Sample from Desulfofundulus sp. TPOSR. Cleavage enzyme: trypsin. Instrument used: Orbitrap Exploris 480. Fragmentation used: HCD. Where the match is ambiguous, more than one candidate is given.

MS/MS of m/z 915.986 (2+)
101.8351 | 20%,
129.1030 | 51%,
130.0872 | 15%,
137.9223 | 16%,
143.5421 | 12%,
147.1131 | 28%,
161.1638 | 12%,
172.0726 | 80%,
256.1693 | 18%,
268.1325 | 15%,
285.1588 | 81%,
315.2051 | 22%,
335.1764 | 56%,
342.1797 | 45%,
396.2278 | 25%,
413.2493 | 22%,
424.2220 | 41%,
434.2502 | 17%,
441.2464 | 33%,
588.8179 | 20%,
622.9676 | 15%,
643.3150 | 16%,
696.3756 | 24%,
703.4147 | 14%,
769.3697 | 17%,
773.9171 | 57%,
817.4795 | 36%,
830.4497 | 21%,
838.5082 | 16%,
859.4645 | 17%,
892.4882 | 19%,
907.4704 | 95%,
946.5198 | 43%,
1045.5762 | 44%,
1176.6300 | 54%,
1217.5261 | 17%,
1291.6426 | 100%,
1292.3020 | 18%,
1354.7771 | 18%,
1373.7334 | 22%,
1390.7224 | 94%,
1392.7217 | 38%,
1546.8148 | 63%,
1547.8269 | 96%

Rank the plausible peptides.
NGIGVVDMVENRLVGMK (confidence 0.99)

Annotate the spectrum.
129.1030 [y1-H2O], 130.0872 [y1-NH3], 147.1131 [y1], 172.0726 [b2], 256.1693 [int GVV], 268.1325 [b3-NH3], 285.1588 [b3], 335.1764 [y3], 342.1797 [b4], 413.2493 [a5], 424.2220 [b5-NH3], 434.2502 [y4], 441.2464 [b5], 588.8179 [y10++], 769.3697 [b8-NH3], 773.9171 [y14++], 817.4795 [y7], 830.4497 [y15++], 907.4704 [p-NH3++], 946.5198 [y8], 1045.5762 [y9], 1176.6300 [y10], 1291.6426 [y11], 1390.7224 [y12], 1546.8148 [y14], 1547.8269 [y14 M+1]

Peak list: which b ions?
b2, b3, b4 and b5.

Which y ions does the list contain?
y1, y3, y4, y7, y8, y9, y10, y11, y12, y14 and y15.